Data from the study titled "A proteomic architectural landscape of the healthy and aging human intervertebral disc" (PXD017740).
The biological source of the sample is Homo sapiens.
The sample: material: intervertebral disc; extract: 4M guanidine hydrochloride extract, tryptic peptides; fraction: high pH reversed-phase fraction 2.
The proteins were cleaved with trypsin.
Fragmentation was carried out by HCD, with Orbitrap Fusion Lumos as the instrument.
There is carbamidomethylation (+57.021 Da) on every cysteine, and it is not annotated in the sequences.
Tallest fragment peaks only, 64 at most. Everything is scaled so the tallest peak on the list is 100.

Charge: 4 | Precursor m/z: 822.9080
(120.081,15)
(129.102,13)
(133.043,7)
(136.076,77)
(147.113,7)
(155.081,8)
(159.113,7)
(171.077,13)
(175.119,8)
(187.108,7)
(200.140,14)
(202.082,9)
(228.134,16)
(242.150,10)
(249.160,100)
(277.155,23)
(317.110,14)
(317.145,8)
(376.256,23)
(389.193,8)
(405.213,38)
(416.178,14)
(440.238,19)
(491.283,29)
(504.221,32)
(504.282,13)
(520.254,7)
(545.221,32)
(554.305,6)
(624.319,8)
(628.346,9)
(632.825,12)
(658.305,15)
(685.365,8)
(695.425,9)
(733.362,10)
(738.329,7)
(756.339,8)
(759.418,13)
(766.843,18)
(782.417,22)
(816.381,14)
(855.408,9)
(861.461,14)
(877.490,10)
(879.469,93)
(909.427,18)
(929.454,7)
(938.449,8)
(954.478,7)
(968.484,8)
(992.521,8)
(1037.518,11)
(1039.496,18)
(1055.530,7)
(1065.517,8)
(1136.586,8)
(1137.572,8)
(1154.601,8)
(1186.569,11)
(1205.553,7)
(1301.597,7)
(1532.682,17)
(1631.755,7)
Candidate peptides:
- YIQVVYLHNNNISVVGSSDFCPPGHN(deam)TKK (high)
Mods: deamidation on N26
Molecular formula: C146H222N40O45S
Monoisotopic mass: 3287.6033 Da
Precursor mass error: -0.1 ppm
Explained intensity: 72%
Bonds covered: 17 of 28
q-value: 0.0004
Protein match: Decorin (DCN, P07585)
Protein positions: 293-321
Explained peaks:
m/z 147.113: y_1
m/z 376.256: y_3
m/z 491.283: y_4
m/z 628.346: y_5
m/z 685.365: y_6
m/z 782.417: y_7
m/z 879.469: y_8
m/z 440.238: y_8 2+
m/z 1039.496: y_9
m/z 520.254: y_9 2+
m/z 1186.569: y_10
m/z 1301.597: y_11
m/z 738.329: y_13 2+
m/z 1532.682: y_14
m/z 766.843: y_14 2+
m/z 1631.755: y_15
m/z 816.381: y_15 2+
m/z 909.427: y_17 2+
m/z 277.155: b_2
m/z 405.213: b_3
m/z 504.282: b_4
m/z 129.102: y_1-H2O
m/z 861.461: y_8-H2O
m/z 249.160: a_2
m/z 155.081: internal-PG
m/z 159.113: internal-SV-CO
m/z 187.108: internal-SV
m/z 200.140: internal-QV-CO
m/z 228.134: internal-QV
m/z 242.150: internal-IQ
m/z 389.193: internal-PPGH
m/z 504.221: internal-PPGHN(deam)
m/z 120.081: imm. F
m/z 133.043: imm. C(cam)
m/z 136.076: imm. Y